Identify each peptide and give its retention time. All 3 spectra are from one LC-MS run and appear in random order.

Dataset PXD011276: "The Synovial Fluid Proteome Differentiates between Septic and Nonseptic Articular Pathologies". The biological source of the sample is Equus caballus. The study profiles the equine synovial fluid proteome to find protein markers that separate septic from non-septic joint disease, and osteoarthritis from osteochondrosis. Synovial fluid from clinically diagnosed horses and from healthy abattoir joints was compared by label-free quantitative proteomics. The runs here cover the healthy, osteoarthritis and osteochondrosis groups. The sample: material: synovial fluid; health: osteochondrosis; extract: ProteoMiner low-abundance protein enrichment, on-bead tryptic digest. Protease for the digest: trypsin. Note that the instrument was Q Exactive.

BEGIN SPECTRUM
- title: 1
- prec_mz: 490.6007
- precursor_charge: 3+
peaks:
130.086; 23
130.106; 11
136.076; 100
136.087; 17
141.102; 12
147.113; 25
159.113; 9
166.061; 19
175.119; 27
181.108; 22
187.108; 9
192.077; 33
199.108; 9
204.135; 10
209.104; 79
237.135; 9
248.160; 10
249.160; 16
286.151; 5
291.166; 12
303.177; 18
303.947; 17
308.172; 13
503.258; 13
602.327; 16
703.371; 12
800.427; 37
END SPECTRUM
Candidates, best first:
#1 AHVSFKPTVAQ[+0.9840]QR: 90%
#2 AHVSFKPTVAQQ[+0.9840]R: 5%
Fragment matches for the leading candidate: 175.119 = y1 +R, 303.177 = y2 +Q, 503.258 = y4 +AQ[+0.9840], 602.327 = y5 +V, 703.371 = y6 +T, 800.427 = y7 +P, 209.104 = b2 +AH, 308.172 = b3 +V, 286.151 = y2-NH3, 181.108 = a2, 159.113 = internal-VS-CO, 187.108 = internal-VS, 199.108 = internal-PT, 237.135 = internal-HV
RT: 21.4 min

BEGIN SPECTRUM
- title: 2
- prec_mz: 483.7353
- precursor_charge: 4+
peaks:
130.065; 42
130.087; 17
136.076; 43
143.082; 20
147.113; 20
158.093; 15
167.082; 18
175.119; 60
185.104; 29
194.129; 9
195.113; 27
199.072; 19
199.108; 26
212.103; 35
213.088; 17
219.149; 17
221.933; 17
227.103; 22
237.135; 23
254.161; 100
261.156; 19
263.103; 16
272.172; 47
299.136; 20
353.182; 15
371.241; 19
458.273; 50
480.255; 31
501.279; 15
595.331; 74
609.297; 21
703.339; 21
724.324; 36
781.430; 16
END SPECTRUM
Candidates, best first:
#1 PRPEEDTDPNSVHSVPR: 99%
Fragment matches: 175.119 = y1 +R, 272.172 = y2 +P, 371.241 = y3 +V, 458.273 = y4 +S, 595.331 = y5 +H, 781.430 = y7 +SV, 254.161 = b2 +PR, 480.255 = b4 +PE, 609.297 = b5 +E, 724.324 = b6 +D, 158.093 = y1-NH3, 237.135 = b2-NH3, 199.108 = internal-PE-CO, 212.103 = internal-PN, 213.088 = internal-DP, 227.103 = internal-PE, 299.136 = internal-PNS
RT: 20.2 min

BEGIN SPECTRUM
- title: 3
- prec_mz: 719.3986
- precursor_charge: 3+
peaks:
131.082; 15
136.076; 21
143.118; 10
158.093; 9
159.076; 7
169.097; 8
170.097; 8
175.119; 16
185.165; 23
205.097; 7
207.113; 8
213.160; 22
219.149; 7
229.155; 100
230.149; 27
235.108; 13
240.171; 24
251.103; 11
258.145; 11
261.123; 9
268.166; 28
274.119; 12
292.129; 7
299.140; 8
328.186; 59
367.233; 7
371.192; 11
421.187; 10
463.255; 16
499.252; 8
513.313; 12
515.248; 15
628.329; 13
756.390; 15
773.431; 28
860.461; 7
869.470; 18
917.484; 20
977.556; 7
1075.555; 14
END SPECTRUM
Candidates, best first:
#1 [+57.0215]-TVQELQLLVSAGSPYPAVAR: 90%
Fragment matches: 175.119 = y1 +R, 513.313 = y5, 773.431 = y7 +PY, 860.461 = y8 +S, 917.484 = y9 +G, 1075.555 = y11 +SA, 159.076 = b1 +[+57.0215]-T, 258.145 = b2 +V, 515.248 = b4 +QE, 628.329 = b5 +L, 756.390 = b6 +Q, 869.470 = b7 +L, 158.093 = y1-NH3, 131.082 = a1, 230.149 = a2, 268.166 = internal-PAV, 371.192 = internal-QEL, 499.252 = internal-QELQ, 136.076 = Y immonium
RT: 60.2 min